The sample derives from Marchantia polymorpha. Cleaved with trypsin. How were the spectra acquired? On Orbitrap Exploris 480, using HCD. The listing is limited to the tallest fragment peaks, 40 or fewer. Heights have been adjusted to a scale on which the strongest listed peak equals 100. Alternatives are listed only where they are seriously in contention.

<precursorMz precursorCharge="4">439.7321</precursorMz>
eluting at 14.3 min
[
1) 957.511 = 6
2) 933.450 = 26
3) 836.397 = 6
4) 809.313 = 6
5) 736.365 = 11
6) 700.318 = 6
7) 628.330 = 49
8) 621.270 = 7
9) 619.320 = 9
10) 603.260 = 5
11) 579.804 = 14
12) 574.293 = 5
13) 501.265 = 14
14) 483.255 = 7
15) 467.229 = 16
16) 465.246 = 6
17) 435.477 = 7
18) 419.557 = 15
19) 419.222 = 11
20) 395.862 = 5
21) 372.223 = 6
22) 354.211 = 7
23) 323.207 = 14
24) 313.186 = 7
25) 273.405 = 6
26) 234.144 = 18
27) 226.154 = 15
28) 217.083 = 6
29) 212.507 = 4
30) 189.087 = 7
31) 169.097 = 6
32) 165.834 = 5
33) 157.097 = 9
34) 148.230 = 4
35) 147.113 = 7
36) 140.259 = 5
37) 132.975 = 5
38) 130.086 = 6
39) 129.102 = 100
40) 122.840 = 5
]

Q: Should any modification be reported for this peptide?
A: None.

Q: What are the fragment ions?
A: 147.113: y1 +K | 234.144: y2 +S | 621.270: y5 +EEE | 836.397: y7 +SK | 933.450: y8 +P | 467.229: y8++ | 579.804: y10++ +PK | 628.330: y11++ +P | 419.222: y11+++ | 736.365: y13++ +SE | 372.223: b4 | 501.265: b5 +E | 465.246: b13+++ | 129.102: y1-H2O | 130.086: y1-NH3 | 603.260: y5-H2O | 619.320: y11-H2O++ | 169.097: b2-NH3 | 354.211: b4-H2O | 483.255: b5-H2O | 435.477: prec-NH3++++ | 157.097: int GV | 189.087: int SE-CO | 217.083: int SE | 226.154: int PK | 313.186: int KPS | 323.207: int PPK | 700.318: int PSKEEE | 419.557: y11+++ isotope

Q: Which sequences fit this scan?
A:
1. KGVSEPPKPSKEEESK (0.99)

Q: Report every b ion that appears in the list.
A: b4, b5 and b13.

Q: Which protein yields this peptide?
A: SRP54-type proteins GTP-binding domain-containing protein (AXG93_2374s1200, A0A176WI44), residues 250 to 265.

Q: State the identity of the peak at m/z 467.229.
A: It is y8++ at m/z 467.229: the last 8 residues (PSKEEESK), charge 2+.